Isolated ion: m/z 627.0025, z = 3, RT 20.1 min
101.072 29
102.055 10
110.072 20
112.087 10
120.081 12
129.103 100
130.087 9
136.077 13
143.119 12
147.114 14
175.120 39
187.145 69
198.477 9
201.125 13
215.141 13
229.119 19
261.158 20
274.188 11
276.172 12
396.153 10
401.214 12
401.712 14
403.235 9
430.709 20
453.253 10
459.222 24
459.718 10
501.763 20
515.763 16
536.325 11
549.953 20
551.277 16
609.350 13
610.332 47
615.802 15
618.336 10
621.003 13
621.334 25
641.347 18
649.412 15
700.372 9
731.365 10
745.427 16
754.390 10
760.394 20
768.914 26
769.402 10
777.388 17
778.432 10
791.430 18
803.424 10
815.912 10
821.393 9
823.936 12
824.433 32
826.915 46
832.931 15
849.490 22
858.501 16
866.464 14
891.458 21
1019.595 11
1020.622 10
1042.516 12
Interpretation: TLQHNHEGLAELFKNK
Posterior probability: 0.99
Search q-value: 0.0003
Source protein: Predicted Fe-Mo cluster-binding protein, NifX family (SAMN02745219_02248, A0A1M6I8T3)
Residues: 42-57
Measured neutral mass: 1877.986 Da
Cleavage: one end was not made by the enzyme
Marked peaks: y1 at 147.114, y2 at 261.158, y4 at 536.325, y5 at 649.412, y7 at 849.490, y9 at 1019.595, y12++ at 700.372, y13++ at 768.914, y14++ at 832.931, b2 at 215.141, b6 at 731.365, b7++ at 430.709, b8++ at 459.222, b9++ at 515.763, b10++ at 551.277, b11++ at 615.802, y1-H2O at 129.103, y1-NH3 at 130.087, y13-NH3++ at 760.394, y14-H2O++ at 823.936, y14-NH3++ at 824.433, a2 at 187.145, precursor-H2O+++ at 621.003, precursor-NH3+++ at 621.334, imm(Q) at 101.072, imm(E) at 102.055, imm(H) at 110.072, imm(F) at 120.081

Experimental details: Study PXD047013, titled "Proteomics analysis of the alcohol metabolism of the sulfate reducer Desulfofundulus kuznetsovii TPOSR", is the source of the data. Biological source: Desulfofundulus sp. TPOSR. Experimental condition: strain: TPOSR (DSM 110707); genome: GCF_011393055.1; material: cells; treatment: lactate (20 mM) as electron donor; time: mid-exponential phase. Proteins were proteolysed with trypsin. For these measurements the instrument was Orbitrap Exploris 480 and fragmentation was done by HCD.